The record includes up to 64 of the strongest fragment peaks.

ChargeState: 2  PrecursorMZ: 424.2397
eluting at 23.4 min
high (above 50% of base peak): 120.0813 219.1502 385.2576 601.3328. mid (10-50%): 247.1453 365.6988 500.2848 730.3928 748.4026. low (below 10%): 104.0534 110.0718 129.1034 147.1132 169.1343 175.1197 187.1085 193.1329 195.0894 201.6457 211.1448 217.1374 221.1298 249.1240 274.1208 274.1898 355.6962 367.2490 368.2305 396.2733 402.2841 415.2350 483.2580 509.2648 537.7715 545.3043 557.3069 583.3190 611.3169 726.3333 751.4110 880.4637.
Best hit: VFTDPLR
Certainty: 99%
Modified residues: none
Monoisotopic mass: 846.4600 Da
Mass error: +5.8 ppm
Bonds covered: 5 of 6
Protein match: D-lactate dehydrogenase (cytochrome) (DVU_0253, Q72FG1)
Protein positions: 22-28
Stretches of unproven order: P5-L6
What each peak is: Imm-F 120.0813; y1 175.1197; internal-PL 211.1448; a2 219.1502; internal-FT-CO 221.1298; b2 247.1453; internal-FT 249.1240; y6-H2O++ 365.6988; y3-H2O 367.2490; y3-NH3 368.2305; y3 385.2576; precursor-H2O++ 415.2350; y4-NH3 483.2580; y4 500.2848; y5-H2O 583.3190; y5 601.3328; y6-H2O 730.3928; y6 748.4026

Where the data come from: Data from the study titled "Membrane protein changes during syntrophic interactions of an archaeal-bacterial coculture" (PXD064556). The study's record names Nitratidesulfovibrio vulgaris str. Hildenborough and Methanococcus maripaludis S2. Conditions of this sample: material: whole cells; medium: CCMA medium, anaerobic, 37 °C; time: stationary phase. Protease for the digest: trypsin. The peptide ions were fragmented by HCD; the mass spectrometer was Orbitrap Exploris 480.